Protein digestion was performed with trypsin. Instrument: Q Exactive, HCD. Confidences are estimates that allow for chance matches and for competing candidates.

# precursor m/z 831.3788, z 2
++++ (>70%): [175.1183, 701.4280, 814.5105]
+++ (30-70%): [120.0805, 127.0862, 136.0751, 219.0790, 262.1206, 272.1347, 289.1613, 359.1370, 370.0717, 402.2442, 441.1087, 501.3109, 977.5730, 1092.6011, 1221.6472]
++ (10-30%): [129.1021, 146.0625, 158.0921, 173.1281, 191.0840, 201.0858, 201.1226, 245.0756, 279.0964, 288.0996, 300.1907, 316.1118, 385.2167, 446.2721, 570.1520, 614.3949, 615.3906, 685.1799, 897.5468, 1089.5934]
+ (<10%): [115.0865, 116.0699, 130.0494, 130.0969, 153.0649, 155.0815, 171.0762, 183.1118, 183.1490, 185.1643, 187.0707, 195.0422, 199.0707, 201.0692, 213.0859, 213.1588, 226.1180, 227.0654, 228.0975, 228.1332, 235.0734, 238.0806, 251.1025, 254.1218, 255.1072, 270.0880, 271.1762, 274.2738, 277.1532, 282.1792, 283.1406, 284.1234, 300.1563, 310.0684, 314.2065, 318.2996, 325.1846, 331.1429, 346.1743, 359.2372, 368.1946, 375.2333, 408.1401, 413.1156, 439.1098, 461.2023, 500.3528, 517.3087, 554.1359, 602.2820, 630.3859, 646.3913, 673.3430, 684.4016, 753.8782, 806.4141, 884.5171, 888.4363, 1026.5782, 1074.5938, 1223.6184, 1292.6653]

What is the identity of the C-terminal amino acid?
Arginine, R.

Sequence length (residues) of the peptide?
The peptide has 14 residues.

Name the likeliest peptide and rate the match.
MSC[Trioxidation]AEDYLSLVLNR
Probability correct: 0.90

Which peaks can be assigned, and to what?
Y immonium (136.08) | y1-NH3 (158.09) | LS-CO internal (173.13) | y1 (175.12) | LS-H2O internal (183.11) | LV-CO internal (185.16) | a2 (191.08) | b2-H2O (201.07) | AE internal (201.09) | LS internal (201.12) | LV internal (213.16) | b2 (219.08) | ED-H2O internal (227.07) | LN internal (228.13) | ED internal (245.08) | DY-CO internal (251.10) | y2-NH3 (272.13) | YL internal (277.15) | DY internal (279.10) | SLV-H2O internal (282.18) | y2 (289.16) | SLV internal (300.19) | SC[Trioxidation]A internal (310.07) | LSL internal (314.21) | AED internal (316.11) | b3 (370.07) | y3-NH3 (385.22) | y3 (402.24) | EDY internal (408.14) | a4 (413.12) | SC[Trioxidation]AE internal (439.11) | b4 (441.11) | y4 (501.31) | b5 (570.15) | y5 (614.39) | y6-NH3 (684.40) | b6 (685.18) | y6 (701.43) | y7 (814.51) | y8 (977.57) | y9-H2O (1074.59) | y9 (1092.60) | y10 (1221.65)

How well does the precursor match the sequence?
Compared with the calculated m/z (831.3791), the error amounts to -0.4 ppm.